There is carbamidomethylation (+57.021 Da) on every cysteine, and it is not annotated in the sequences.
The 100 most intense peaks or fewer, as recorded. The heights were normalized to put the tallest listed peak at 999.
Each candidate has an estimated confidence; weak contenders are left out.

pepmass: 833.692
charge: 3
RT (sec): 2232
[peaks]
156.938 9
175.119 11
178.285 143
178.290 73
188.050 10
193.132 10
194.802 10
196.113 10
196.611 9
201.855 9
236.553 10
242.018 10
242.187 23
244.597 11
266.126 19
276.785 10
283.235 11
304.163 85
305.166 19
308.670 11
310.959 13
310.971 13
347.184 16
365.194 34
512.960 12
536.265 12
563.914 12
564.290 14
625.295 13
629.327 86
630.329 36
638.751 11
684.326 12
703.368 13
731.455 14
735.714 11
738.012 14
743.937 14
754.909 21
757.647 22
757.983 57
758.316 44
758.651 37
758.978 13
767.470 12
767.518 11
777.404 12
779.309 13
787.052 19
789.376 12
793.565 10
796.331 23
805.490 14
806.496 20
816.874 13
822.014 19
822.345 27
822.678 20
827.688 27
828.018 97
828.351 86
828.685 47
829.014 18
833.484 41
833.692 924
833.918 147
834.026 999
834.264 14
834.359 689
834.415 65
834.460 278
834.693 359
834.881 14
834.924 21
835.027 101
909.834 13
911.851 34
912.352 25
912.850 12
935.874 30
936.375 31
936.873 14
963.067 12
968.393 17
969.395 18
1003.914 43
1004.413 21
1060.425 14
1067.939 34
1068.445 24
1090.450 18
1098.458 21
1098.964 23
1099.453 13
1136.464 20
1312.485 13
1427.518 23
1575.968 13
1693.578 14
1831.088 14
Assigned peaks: 175.119 is y1, 304.163 is y2, 305.166 is y2 isotope, 347.184 is b3-H2O, 365.194 is b3, 536.265 is b10-H2O++, 564.290 is b5, 625.295 is b11++, 629.327 is y5, 630.329 is y5 isotope, 757.983 is y19+++, 758.316 is y19+++ isotope, 758.651 is y19+++ 2nd isotope, 827.688 is prec-H2O+++, 828.018 is prec-NH3+++, 828.351 is prec-NH3+++ isotope, 828.685 is prec-NH3+++ 2nd isotope, 829.014 is prec-NH3+++ 3rd isotope, 833.692 is prec+++, 834.026 is prec+++ isotope, 834.359 is prec+++ 2nd isotope, 834.693 is prec+++ 3rd isotope, 911.851 is y15++, 912.352 is y15++ isotope, 912.850 is y15++ 2nd isotope, 935.874 is b16++, 936.375 is b16++ isotope, 936.873 is b16++ 2nd isotope, 968.393 is y16++, 1003.914 is y17++, 1004.413 is y17++ isotope, 1067.939 is y18++, 1068.445 is y18++ isotope, 1090.450 is y9, 1098.458 is b19++, 1098.964 is b19++ isotope, 1136.464 is y19++
Plausible peptides:
1. LNHQAISATH[Oxidation]CCECGDPIDER [70%]

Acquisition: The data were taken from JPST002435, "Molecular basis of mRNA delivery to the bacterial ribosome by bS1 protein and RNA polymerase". Taxonomy: Escherichia coli. The sample: fraction: peptide SEC fraction 10. Enzymatic digestion was performed using trypsin. Precursors were fragmented using HCD; instrument: Orbitrap Fusion Lumos.